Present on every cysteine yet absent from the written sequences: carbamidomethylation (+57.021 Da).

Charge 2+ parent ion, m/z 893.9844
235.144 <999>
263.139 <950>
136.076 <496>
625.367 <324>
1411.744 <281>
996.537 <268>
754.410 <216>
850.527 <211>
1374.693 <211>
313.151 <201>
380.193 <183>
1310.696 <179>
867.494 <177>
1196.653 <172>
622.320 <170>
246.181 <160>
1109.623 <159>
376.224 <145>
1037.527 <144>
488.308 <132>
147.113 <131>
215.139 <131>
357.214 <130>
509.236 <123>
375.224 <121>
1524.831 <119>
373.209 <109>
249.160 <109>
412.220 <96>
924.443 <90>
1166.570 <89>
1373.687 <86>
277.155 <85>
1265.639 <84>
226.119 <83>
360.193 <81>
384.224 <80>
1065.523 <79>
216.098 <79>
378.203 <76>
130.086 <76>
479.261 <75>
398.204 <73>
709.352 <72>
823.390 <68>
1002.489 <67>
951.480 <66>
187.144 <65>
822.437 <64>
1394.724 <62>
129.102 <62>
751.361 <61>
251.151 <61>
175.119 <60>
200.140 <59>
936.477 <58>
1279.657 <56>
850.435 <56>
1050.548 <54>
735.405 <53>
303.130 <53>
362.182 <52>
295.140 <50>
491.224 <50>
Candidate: VYLTNSLELEHIEVK [very strong]
Formula: C81H131N19O26
Calculated mass: 1785.9513 Da
Share of listed intensity explained: 71%
Cleavages seen: 13 of 14
Measured neutral mass: 1785.954 Da
Residues whose order the peaks leave open: V1-Y2
Ions assigned: 235.144 (a2) | 263.139 (b2) | 136.076 (imm(Y)) | 625.367 (y5) | 1411.744 (y12) | 996.537 (y8) | 754.410 (y6) | 380.193 (int(LEH)) | 1310.696 (y11) | 867.494 (y7) | 1196.653 (y10) | 246.181 (y2) | 1109.623 (y9) | 376.224 (b3) | 488.308 (y4) | 147.113 (y1) | 215.139 (int(LT)) | 357.214 (y3-H2O) | 509.236 (int(ELEH)) | 375.224 (y3) | 1524.831 (y13) | 249.160 (int(YL-CO)) | 277.155 (int(YL)) | 360.193 (int(YLT-H2O)) | 216.098 (int(TN)) | 378.203 (int(YLT)) | 130.086 (y1-NH3) | 479.261 (int(HIEV)) | 187.144 (int(LT-CO)) | 1394.724 (b12-H2O) | 129.102 (y1-H2O) | 251.151 (int(HI)) | 303.130 (int(TNS)) | 362.182 (int(LEH-H2O))

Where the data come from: Sample origin: Homo sapiens. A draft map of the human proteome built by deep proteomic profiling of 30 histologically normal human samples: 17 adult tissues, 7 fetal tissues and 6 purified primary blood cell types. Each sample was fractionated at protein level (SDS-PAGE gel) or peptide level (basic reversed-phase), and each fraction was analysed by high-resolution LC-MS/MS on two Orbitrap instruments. Fragmentation method: HCD.